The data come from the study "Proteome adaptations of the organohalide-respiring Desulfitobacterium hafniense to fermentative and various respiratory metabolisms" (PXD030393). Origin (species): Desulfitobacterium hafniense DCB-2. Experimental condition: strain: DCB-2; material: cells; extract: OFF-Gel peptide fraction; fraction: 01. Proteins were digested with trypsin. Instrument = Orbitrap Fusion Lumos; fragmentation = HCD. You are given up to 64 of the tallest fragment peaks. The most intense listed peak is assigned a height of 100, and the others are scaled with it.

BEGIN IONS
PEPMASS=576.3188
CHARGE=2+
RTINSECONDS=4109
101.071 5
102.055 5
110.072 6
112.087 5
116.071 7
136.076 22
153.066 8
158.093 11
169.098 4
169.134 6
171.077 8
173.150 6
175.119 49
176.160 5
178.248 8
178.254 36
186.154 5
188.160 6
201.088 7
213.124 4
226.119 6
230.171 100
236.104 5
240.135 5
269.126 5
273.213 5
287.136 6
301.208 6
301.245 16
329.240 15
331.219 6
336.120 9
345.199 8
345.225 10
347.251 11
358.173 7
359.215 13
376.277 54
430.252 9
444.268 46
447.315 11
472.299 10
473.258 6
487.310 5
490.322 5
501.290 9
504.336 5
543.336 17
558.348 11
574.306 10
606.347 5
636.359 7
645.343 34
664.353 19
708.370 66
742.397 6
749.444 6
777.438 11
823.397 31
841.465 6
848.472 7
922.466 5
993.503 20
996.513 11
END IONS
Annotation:
mz,ion
175.119,y1 +R
708.370,y6
823.397,y7 +N[Deamidated]
329.240,b1 +[TMT6plex]-V
444.268,b2 +N[Deamidated]
501.290,b3 +G
664.353,b4 +Y
777.438,b5 +L
848.472,b6 +A
158.093,y1-NH3
287.136,y2-NH3
358.173,y3-NH3
301.245,a1
636.359,a4
749.444,a5
336.120,internal N[Deamidated]GY
102.055,imm. E
112.087,imm. R-NH3
136.076,imm. Y
230.171,whole tag
Assignment: [TMT6plex]-VN[Deamidated]GYLAER
Confidence: 99%
Not ruled out: none close
Mods: a TMT 6/10/11-plex tag on the N-terminus and deamidation on N2
Chemical formula: C48[13C]4H83N12[15N]O16
Calculated mass: 1150.6185 Da
Explained intensity: 51%
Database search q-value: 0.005
Neutral mass: 1150.623 Da